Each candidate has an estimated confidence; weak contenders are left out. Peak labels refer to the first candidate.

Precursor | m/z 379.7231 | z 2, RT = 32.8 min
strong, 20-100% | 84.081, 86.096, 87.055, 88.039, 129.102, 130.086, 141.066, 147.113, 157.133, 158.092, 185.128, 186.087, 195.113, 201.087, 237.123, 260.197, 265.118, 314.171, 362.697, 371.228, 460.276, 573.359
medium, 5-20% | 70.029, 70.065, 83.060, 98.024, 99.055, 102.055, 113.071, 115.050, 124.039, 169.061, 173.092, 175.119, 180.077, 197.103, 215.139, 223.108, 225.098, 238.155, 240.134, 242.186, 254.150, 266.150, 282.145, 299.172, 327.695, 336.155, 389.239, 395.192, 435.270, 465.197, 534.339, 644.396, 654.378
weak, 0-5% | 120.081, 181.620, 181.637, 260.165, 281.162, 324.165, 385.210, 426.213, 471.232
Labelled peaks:
- 84.081: imm(K-NH3)
- 86.096: imm(L/I)
- 87.055: a1
- 102.055: imm(E)
- 129.102: y1-H2O
- 130.086: y1-NH3
- 147.113: y1
- 157.133: internal AL-CO
- 158.092: a2
- 169.061: b2-NH3
- 173.092: internal AE-CO
- 185.128: internal AL
- 186.087: b2
- 201.087: internal AE
- 242.186: y2-H2O
- 260.197: y2
- 281.162: b3-H2O
- 282.145: b3-NH3
- 299.172: b3
- 314.171: internal LAE
- 371.228: y3-H2O
- 385.210: internal ALAE
- 389.239: y3
- 460.276: y4
- 573.359: y5
- 644.396: y6
Proposed peptides:
1. NALAELK, 0.99
PTMs: none
Chemical formula: C33H59N9O11
Precursor error: -2.3 ppm
Explained intensity: 67%
Cleavages seen: 6 of 6
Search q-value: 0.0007
Order taken from the database: none

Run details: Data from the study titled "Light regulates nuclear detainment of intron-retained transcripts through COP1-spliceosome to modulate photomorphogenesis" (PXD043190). Organism(s): Arabidopsis thaliana. Sample details: genotype: DCS2 overexpression (YFP tag); treatment: immunoprecipitation bait DCS2 (YFP tag). Digestion: trypsin. How were the spectra acquired? On Orbitrap Fusion, using HCD.